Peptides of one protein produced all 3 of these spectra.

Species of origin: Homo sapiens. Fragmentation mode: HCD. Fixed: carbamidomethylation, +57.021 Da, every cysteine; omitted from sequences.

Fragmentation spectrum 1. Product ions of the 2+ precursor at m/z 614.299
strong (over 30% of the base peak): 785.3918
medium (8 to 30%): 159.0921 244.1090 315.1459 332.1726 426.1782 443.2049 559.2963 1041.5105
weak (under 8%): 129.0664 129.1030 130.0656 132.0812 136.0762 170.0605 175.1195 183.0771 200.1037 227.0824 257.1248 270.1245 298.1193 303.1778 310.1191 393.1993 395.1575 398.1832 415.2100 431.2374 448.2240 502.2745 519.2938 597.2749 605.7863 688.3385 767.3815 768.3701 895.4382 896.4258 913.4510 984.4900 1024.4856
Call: WGAQPEGAGAQR
Probability correct: 99%
Also possible: n/a
Peaks accounted for: {"internal GA": 129.0664, "immonium W": 159.0921, "y1": 175.1195, "internal AQ": 200.1037, "b2": 244.1090, "internal GAQ": 257.1248, "y2": 303.1778, "b3": 315.1459, "y8^2+": 393.1993, "a4": 415.2100, "b4-17": 426.1782, "y4": 431.2374, "b4": 443.2049, "y9-18^2+": 448.2240, "y5": 502.2745, "y6": 559.2963, "p-17^2+": 605.7863, "y7": 688.3385, "y8-18": 767.3815, "y8-17": 768.3701, "y8": 785.3918, "y9-18": 895.4382, "y9-17": 896.4258, "y9": 913.4510, "y10": 984.4900, "y11-17": 1024.4856, "y11": 1041.5105}

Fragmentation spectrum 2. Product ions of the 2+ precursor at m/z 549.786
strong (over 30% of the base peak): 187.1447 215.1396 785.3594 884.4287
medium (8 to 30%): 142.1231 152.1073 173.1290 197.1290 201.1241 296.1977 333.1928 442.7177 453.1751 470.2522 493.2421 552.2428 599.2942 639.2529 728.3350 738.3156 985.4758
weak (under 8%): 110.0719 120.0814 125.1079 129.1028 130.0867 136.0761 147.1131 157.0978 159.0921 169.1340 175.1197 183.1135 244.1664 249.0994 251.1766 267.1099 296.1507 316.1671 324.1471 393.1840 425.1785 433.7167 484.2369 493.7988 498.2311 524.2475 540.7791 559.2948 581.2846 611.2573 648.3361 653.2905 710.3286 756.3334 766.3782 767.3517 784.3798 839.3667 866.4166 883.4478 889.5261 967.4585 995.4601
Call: LTVGQ[Deamidated]EHWK
Probability correct: 99%
Also possible: n/a
Peaks accounted for: {"immonium H": 110.0719, "y1-18": 129.1028, "y1-17": 130.0867, "y1": 147.1131, "internal VG": 157.0978, "immonium W": 159.0921, "internal TV-28": 173.1290, "internal TV-18": 183.1135, "a2": 187.1447, "b2-18": 197.1290, "internal TV": 201.1241, "b2": 215.1396, "internal EH-18": 249.0994, "internal EH": 267.1099, "internal HW-28": 296.1507, "b3-18": 296.1977, "y2-17": 316.1671, "internal HW": 324.1471, "y2": 333.1928, "y6^2+": 393.1840, "y7-18^2+": 433.7167, "y7^2+": 442.7177, "internal GQ[Deamidated]EH": 453.1751, "y3": 470.2522, "y8-18^2+": 484.2369, "y8^2+": 493.2421, "p-18^2+": 540.7791, "y4-18": 581.2846, "y4": 599.2942, "y5-18": 710.3286, "y5": 728.3350, "b7": 766.3782, "y6-18": 767.3517, "y6": 785.3594, "y7-18": 866.4166, "y7": 884.4287, "y8-18": 967.4585, "y8": 985.4758}

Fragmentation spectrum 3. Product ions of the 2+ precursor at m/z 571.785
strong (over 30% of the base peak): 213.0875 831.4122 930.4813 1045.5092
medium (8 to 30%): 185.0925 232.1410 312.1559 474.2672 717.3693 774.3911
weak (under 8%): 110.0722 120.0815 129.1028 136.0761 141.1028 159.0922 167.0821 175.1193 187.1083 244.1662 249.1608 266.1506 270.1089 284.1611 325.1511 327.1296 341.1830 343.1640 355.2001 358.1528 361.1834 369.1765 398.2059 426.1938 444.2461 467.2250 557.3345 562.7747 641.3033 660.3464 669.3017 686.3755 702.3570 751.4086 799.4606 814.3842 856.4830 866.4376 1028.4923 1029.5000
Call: PDVGGGWLEGR
Probability correct: 99%
Also possible: n/a
Peaks accounted for: {"immonium W": 159.0922, "y1": 175.1193, "a2": 185.0925, "b2": 213.0875, "y2": 232.1410, "a3": 284.1611, "b3": 312.1559, "a4": 341.1830, "internal GGGW": 358.1528, "y3": 361.1834, "b4": 369.1765, "y4": 474.2672, "p-18^2+": 562.7747, "a7": 641.3033, "y5": 660.3464, "b7": 669.3017, "y6": 717.3693, "y7": 774.3911, "y8-17": 814.3842, "y8": 831.4122, "y9": 930.4813, "y10": 1045.5092}

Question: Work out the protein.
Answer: Sorting nexin-9 (SNX9, Q9Y5X1).

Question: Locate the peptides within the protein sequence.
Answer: PDVGGGWLEGR (33-43), WGAQPEGAGAQR (125-136), LTVGQEHWK (417-425).

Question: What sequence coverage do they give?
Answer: Coverage 5% (32/595 residues).